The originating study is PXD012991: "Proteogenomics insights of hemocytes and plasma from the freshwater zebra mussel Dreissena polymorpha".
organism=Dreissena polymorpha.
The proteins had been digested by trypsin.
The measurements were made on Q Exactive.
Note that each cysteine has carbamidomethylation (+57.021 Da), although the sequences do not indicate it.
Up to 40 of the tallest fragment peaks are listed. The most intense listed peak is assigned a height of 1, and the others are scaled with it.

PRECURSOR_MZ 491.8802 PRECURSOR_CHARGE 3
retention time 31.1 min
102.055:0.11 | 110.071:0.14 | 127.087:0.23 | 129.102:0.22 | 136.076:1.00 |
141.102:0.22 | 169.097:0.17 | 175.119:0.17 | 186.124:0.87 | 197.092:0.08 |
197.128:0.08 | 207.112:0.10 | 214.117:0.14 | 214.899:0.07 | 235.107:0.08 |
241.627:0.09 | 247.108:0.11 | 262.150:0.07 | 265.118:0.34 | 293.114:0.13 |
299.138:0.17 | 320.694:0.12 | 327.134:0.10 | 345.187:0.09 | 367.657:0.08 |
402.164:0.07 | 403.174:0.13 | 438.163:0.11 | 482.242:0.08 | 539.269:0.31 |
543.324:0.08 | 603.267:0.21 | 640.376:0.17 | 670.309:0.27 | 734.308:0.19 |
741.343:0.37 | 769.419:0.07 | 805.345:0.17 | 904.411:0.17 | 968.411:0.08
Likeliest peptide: NVEYYAMGHM(+15.99)SR - 98%
Modified residues: oxidation on M10 | Molecular formula: C62H92N18O20S2 | Matched intensity: 75% | Backbone bonds with an ion: 7 of 11 | Precursor neutral mass: 1472.619 Da | Stretches of unproven order: N1-V2, E3-Y4, G8-M10
Peak identities:
mz,ion
102.06,imm E
110.07,imm H
136.08,imm Y
175.12,y_1
186.12,a_2
197.09,b_2-NH3
207.11,int YA-CO
214.12,b_2
235.11,int YA
262.15,y_2
265.12,int EY-CO
293.11,int EY
299.14,int YY-CO
327.13,int YY
345.19,y_3-CH4SO
367.66,y_6²⁺
403.17,y_7²⁺
539.27,y_5-CH4SO
603.27,y_5
670.31,y_6-CH4SO
734.31,y_6
741.34,y_7-CH4SO
805.35,y_7
904.41,y_8-CH4SO
968.41,y_8